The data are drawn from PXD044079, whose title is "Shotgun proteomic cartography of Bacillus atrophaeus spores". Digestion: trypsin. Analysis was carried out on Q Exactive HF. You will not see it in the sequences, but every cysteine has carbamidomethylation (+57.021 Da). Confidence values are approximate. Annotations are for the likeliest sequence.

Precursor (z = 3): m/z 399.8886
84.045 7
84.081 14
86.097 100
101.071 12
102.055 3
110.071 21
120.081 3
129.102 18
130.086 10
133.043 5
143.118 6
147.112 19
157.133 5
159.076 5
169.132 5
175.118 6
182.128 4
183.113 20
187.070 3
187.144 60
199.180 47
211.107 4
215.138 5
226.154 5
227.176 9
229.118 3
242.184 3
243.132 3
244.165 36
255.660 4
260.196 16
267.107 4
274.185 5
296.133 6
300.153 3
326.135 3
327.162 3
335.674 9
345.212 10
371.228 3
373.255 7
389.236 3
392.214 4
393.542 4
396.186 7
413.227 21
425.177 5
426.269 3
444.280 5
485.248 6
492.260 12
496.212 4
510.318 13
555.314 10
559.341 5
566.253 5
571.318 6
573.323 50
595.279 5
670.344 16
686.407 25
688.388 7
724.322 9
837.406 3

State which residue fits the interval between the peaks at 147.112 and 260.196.
Subtraction gives 113.084, which matches the residue mass of leucine or isoleucine (L/I) (113.084).

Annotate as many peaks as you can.
147.112 y1
260.196 y2
389.236 y3
559.341 y5
688.388 y6
413.227 y7(2+)
492.260 y9(2+)
215.138 b2
129.102 y1-H2O
130.086 y1-NH3
242.184 y2-H2O
371.228 y3-H2O
187.144 a2
296.133 internal SAH
300.153 internal EAV
425.177 internal SAHE
84.045 imm E-H2O
84.081 imm K-NH3
86.097 imm L/I
102.055 imm E
110.071 imm H

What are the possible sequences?
TLSAHEAVELK
Confidence: 99%

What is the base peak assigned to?
The peak at m/z 86.097 is the ion imm L/I, which here means the immonium ion of leucine or isoleucine.

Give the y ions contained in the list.
y1, y2, y3, y5, y6, y7 and y9.